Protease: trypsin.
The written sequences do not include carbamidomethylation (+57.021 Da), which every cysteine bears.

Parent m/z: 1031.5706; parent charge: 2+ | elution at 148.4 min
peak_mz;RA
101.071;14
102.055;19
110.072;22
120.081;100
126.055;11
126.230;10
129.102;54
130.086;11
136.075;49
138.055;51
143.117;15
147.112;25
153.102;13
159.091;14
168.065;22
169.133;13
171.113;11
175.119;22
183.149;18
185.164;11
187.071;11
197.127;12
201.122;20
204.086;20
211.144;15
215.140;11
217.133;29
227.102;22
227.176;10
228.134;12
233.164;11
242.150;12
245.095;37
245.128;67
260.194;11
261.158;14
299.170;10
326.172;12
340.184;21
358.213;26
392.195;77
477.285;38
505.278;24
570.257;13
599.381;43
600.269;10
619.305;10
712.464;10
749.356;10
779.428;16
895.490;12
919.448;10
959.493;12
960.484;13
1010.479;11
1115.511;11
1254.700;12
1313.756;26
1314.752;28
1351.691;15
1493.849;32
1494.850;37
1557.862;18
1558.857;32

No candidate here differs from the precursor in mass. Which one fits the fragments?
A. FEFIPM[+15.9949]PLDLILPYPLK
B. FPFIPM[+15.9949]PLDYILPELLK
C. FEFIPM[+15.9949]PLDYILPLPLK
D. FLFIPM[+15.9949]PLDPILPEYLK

Answer: B
b and y ions with a match: 2 for A, 12 for B, 2 for C and 3 for D.

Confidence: very strong
Marked peaks: 147.112 -> y1, 260.194 -> y2, 599.381 -> y5, 712.464 -> y6, 1313.756 -> y11, 1557.862 -> y13, 779.428 -> y13^2, 245.128 -> b2, 392.195 -> b3, 505.278 -> b4, 749.356 -> b6, 959.493 -> b8, 129.102 -> y1-H2O, 130.086 -> y1-NH3, 1493.849 -> y13-CH4SO, 217.133 -> a2, 477.285 -> a4, 326.172 -> internal PLD, 340.184 -> internal LPE, 358.213 -> internal PFI, 570.257 -> internal PM[+15.9949]PLD, 102.055 -> E immonium, 120.081 -> F immonium, 136.075 -> Y immonium, 1314.752 -> y11 iso1, 1494.850 -> y13-CH4SO iso1, 1558.857 -> y13 iso1